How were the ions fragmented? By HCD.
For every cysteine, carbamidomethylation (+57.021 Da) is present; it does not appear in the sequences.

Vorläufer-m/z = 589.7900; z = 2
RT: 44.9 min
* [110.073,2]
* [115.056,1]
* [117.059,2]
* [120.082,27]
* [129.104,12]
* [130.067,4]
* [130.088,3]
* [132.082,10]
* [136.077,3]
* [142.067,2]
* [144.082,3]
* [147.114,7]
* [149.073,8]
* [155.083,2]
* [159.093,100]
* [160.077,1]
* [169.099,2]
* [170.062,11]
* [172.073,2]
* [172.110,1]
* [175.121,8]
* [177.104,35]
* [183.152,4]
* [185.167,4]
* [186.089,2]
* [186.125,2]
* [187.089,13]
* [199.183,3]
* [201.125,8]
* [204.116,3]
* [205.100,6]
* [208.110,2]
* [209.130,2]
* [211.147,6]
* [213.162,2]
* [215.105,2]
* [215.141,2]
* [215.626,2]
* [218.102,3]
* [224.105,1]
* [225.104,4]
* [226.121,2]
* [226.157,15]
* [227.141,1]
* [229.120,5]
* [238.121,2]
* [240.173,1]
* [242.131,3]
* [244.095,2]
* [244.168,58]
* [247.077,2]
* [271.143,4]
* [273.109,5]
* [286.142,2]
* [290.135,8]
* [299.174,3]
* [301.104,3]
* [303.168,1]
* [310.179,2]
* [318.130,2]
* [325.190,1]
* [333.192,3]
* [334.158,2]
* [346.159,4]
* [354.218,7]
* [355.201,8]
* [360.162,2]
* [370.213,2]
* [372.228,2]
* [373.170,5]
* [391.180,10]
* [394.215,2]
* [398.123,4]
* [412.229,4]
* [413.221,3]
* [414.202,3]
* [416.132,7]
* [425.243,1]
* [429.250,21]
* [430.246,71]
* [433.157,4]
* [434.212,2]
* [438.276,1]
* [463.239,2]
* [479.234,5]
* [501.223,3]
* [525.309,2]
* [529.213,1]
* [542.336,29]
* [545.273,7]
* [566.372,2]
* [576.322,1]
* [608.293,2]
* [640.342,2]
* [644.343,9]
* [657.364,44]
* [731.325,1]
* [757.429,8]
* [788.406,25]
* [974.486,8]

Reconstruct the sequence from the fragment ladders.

The precursor, m/z 589.7900 with charge state 2+, has neutral mass 1177.565 Da.

Take water plus a proton (19.018) as the start and read the y series from the C-terminus:
y1 147.114: +128.096 = K
y2 244.168: +97.054 = P
y3 372.228: +128.060 = Q
y4 429.250: +57.022 = G
y5 542.336: +113.086 = L/I
y6 657.364: +115.028 = D
y7 788.406: +131.042 = M
y8 974.486: +186.080 = W
MH+ exceeds the last y ion by 204.09, corresponding to a gap that fits F + G (order open)

For the b series, read from the N-terminus and start from a proton (1.007):
b2 205.100: +204.093 = a gap that fits F + G (order open)
b3 391.180: +186.080 = W

What the steps support is <gap 204.093>WMDLGQPK; they leave the rest open. Mass does not tell L from I, so L stands for either.

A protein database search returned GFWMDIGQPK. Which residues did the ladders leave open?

204.093: GF, 204.090 by calculation
Peptide mass: 1177.559 Da (calculated).

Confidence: very high
What each peak is: W immonium 159.093, y2 244.168, y6 657.364, a2 177.104, y5 542.336, F immonium 120.082, y7 788.406, y4 429.250, y2-H2O 226.157, b2-H2O 187.089, y1-H2O 129.104, b3 391.180, y8 974.486, internal-WM-CO 290.135, internal-DI-CO 201.125, y3-NH3 355.201, y1 147.114, y3-H2O 354.218, b2 205.100, internal-DI 229.120, b3-H2O 373.170, y8-NH3++ 479.234, internal-WMD 433.157, y1-NH3 130.088, internal-DIGQ 414.202, internal-IGQ 299.174, internal-FW 334.158, internal-QP 226.121, internal-WM 318.130, internal-GQ 186.089, y6-NH3 640.342, y3 372.228, internal-MDI 360.162, y5-NH3 525.309, internal-MD 247.077, internal-DIG 286.142, y2-NH3 227.141